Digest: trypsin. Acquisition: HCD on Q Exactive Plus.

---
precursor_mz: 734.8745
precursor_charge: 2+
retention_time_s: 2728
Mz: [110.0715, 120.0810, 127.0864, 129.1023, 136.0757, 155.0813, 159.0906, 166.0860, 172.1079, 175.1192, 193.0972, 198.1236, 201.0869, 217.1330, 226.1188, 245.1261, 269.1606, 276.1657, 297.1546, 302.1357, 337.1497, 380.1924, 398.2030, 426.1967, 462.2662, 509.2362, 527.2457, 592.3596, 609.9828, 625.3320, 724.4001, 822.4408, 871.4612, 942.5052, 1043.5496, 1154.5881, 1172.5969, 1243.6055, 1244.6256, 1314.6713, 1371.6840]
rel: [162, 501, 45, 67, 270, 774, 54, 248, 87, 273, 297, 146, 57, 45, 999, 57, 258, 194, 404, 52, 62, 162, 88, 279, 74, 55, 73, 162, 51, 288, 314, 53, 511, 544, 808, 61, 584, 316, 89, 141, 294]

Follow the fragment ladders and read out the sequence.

The precursor ion (m/z 734.8745, charge 2+) has a neutral mass of 1467.734 Da.

y series, read from the C-terminus, beginning at water plus a proton (19.018):
y1 175.1192: +156.1014 = R
y(n) 462.2662: +287.1470 = a gap consistent with M + R
y(n) 625.3320: +163.0658 = Y
y(n) 724.4001: +99.0681 = V
y(n) 871.4612: +147.0611 = F
y(n) 942.5052: +71.0440 = A
y(n) 1043.5496: +101.0444 = T
y(n) 1172.5969: +129.0473 = E
y(n) 1314.6713: +142.0744 = perhaps A + A
y(n) 1371.6840: +57.0127 = G
From the end of the y ladder to the whole peptide (MH+): 97.06 = P

The b-ion series, read from the N-terminus, with a start of 1.007 (one proton):
b2 155.0813: +154.0740 = a gap consistent with G + P
b3 226.1188: +71.0375 = A
b4 297.1546: +71.0358 = A
b5 426.1967: +129.0421 = E
b6 527.2457: +101.0490 = T

Sequence with mass gaps: PGAAETAFVY[gap 287.1470]R.

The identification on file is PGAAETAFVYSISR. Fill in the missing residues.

SIS accounts for the 287.1470 gap (calc. 287.148).
The whole peptide comes to 1467.736 Da, against 1467.734 measured.

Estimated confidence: 0.99
Fragment annotation:
175.1192: y1
462.2662: y4
625.3320: y5
724.4001: y6
871.4612: y7
942.5052: y8
1043.5496: y9
1172.5969: y10
1314.6713: y12
1371.6840: y13
155.0813: b2
226.1188: b3
297.1546: b4
426.1967: b5
527.2457: b6
245.1261: y2-NH3
1154.5881: y10-H2O
509.2362: b6-H2O
127.0864: a2
198.1236: a3
269.1606: a4
398.2030: a5
201.0869: int(AE)
302.1357: int(AET)
120.0810: imm. F
136.0757: imm. Y